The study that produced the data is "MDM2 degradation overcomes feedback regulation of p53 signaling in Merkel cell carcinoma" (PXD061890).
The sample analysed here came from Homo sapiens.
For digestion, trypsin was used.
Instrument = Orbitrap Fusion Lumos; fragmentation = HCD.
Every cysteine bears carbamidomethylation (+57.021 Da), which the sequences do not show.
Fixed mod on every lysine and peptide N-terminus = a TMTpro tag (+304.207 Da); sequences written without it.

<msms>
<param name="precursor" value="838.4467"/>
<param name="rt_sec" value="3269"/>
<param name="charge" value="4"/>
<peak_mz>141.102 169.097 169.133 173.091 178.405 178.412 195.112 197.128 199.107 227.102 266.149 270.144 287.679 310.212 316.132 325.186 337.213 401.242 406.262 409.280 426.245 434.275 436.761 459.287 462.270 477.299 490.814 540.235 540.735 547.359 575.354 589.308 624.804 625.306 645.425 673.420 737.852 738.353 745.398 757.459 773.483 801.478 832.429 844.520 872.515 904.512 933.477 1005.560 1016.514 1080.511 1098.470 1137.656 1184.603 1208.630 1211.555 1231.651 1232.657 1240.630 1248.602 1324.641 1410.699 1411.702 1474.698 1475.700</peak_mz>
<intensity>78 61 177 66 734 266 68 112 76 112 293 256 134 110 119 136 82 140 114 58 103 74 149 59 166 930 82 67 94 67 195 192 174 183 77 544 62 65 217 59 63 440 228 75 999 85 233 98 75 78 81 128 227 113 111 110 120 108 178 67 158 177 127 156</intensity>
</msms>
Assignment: TAPVQAPPAPVIVTETPEPAM[Oxidation]TSGVYRPPG (confident)
Modifications: oxidation on M21
Theoretical neutral mass: 3349.7553 Da
Matched intensity: 74%
Backbone bonds with an ion: 16 of 29
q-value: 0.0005
Protein: Protein CDV3 homolog (CDV3, Q9UKY7)
Protein positions: 144-173
Protein's organism: Homo sapiens
Stretches of unproven order: P3-V4, P7-A9, P10-T16, P17-E18, P19-A20, G24-V25, P29-G30
Fragment ions:
internal AP-CO: 141.102
internal AP: 169.097
internal PV-CO: 169.133
y2: 173.091
internal PP: 195.112
internal PV: 197.128
internal TP: 199.107
internal PE: 227.102
internal APP: 266.149
y3: 270.144
internal PVI: 310.212
internal PAM[Oxidation]: 316.132
internal PVQ: 325.186
b1: 406.262
internal PVIV: 409.280
y4: 426.245
b2-H2O: 459.287
internal PPAPV: 462.270
b2: 477.299
internal PPAPVI: 575.354
y5: 589.308
y12++: 624.804
y12++ isotope: 625.306
a4: 645.425
b4: 673.420
y14++: 737.852
y14++ isotope: 738.353
y7: 745.398
a5: 773.483
b5: 801.478
y8: 832.429
a6: 844.520
b6: 872.515
y9: 933.477
y10-CH4SO: 1016.514
y10: 1080.511
b9: 1137.656
y12-CH4SO: 1184.603
y12: 1248.602
y14-CH4SO: 1410.699
y14-CH4SO isotope: 1411.702
y14: 1474.698
y14 isotope: 1475.700